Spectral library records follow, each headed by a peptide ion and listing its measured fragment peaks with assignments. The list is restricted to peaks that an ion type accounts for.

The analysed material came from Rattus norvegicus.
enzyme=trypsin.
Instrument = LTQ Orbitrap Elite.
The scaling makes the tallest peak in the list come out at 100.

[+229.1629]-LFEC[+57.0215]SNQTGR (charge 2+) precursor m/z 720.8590
picco 101.072: 5 (immonium Q)
picco 112.088: 5 (immonium R-NH3)
picco 120.081: 5 (immonium F)
picco 133.044: 5 (immonium C(cam))
picco 158.092: 14 (y1-NH3)
picco 175.119: 24 (y1)
picco 215.114: 7 (y2-NH3)
picco 230.170: 100 (whole tag)
picco 232.141: 5 (y2)
picco 315.259: 21 (a1)
picco 316.162: 7 (y3-NH3)
picco 333.189: 4 (y3)
picco 343.254: 30 (b1)
picco 444.220: 4 (y4-NH3)
picco 462.327: 4 (a2)
picco 490.323: 18 (b2)
picco 558.263: 5 (y5-NH3)
picco 591.372: 5 (a3)
picco 619.366: 17 (b3)
picco 662.322: 7 (y6)
picco 711.853: 11 (parent-H2O 2+)
picco 751.405: 5 (a4)
picco 779.396: 12 (b4)
picco 822.353: 17 (y7)
picco 866.430: 12 (b5)
picco 951.397: 15 (y8)
picco 952.480: 4 (a6)
picco 980.472: 16 (b6)
picco 1098.465: 38 (y9)
picco 1108.532: 6 (b7)
Confidence: high, 99%

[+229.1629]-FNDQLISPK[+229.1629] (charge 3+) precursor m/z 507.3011
picco 120.081: 11 (immonium F)
picco 230.170: 54 (whole tag)
picco 237.168: 12 (y2 2+)
picco 376.276: 100 (y1)
picco 473.329: 25 (y2)
picco 560.362: 22 (y3)
picco 606.309: 23 (b3)
picco 734.369: 16 (b4)
Confidence: high, 99%

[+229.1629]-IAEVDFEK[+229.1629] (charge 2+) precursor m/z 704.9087
picco 102.055: 3 (immonium E)
picco 120.081: 4 (immonium F)
picco 230.170: 100 (whole tag)
picco 315.259: 18 (a1)
picco 343.255: 21 (b1)
picco 376.276: 30 (y1)
picco 414.291: 9 (b2)
picco 505.324: 5 (y2)
picco 515.343: 3 (a3)
picco 543.333: 14 (b3)
picco 642.410: 4 (b4)
picco 652.387: 18 (y3)
picco 757.430: 18 (b5)
picco 767.423: 5 (y4)
picco 866.495: 5 (y5)
picco 904.515: 3 (b6)
picco 995.548: 5 (y6)
picco 1033.560: 5 (b7)
picco 1066.585: 16 (y7)
Confidence: high, 99%